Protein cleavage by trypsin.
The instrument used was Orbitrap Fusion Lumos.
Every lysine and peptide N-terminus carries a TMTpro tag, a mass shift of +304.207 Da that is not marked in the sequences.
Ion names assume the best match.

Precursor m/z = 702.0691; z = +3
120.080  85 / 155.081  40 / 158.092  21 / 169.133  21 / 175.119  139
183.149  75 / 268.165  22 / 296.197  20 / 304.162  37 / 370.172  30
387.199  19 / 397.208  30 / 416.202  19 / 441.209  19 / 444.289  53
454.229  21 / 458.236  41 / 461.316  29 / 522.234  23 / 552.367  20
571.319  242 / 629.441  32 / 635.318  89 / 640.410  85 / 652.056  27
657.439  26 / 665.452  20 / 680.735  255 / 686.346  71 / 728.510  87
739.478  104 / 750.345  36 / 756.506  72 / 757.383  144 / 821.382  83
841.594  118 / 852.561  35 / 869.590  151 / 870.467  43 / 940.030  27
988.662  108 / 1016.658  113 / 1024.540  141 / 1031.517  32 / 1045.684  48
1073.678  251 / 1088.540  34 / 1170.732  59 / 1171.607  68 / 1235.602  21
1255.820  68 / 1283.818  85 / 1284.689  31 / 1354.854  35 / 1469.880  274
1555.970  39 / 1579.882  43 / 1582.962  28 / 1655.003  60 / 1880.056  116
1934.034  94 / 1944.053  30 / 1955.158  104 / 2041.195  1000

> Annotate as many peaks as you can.
1469.880 (b11+) | 680.735 (precursor-CH4SO+++) | 1073.678 (b7+) | 571.319 (y5-CH4SO+) | 869.590 (b5+) | 757.383 (y7-CH4SO+) | 1024.540 (y10-CH4SO+) | 175.119 (y1+) | 841.594 (a5+) | 1016.658 (b6+) | 988.662 (a6+) | 739.478 (b4-NH3+) | 635.318 (y5+) | 728.510 (a4+) | 120.080 (immonium F) | 640.410 (b3-NH3+) | 1283.818 (b9+) | 821.382 (y7+) | 756.506 (b4+) | 686.346 (y6-CH4SO+) | 1171.607 (y11-CH4SO+) | 1255.820 (a9+) | 1170.732 (b8+) | 1045.684 (a7+) | 870.467 (y8-CH4SO+) | 1579.882 (y15-CH4SO+) | 458.236 (y4-CH4SO+) | 304.162 (y2+) | 750.345 (y6+) | 852.561 (b5-NH3+) | 1354.854 (b10+) | 1088.540 (y10+) | 629.441 (a3+) | 1031.517 (y9+) | 1284.689 (y12-CH4SO+) | 397.208 (internal-PIAD) | 461.316 (b1+) | 1582.962 (b12+) | 657.439 (b3+) | 522.234 (y4+) | 268.165 (internal-GPI) | 158.092 (y1-NH3+) | 1235.602 (y11+) | 296.197 (internal-PVV) | 387.199 (y3-CH4SO+)

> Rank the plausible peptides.
RPVVLFGPIADIAM[+15.9949]ER
Probability: 99%
Not ruled out: -

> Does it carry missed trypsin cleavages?
Zero.

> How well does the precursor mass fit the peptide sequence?
Error in ppm: +0.9 (calculated m/z 702.0685).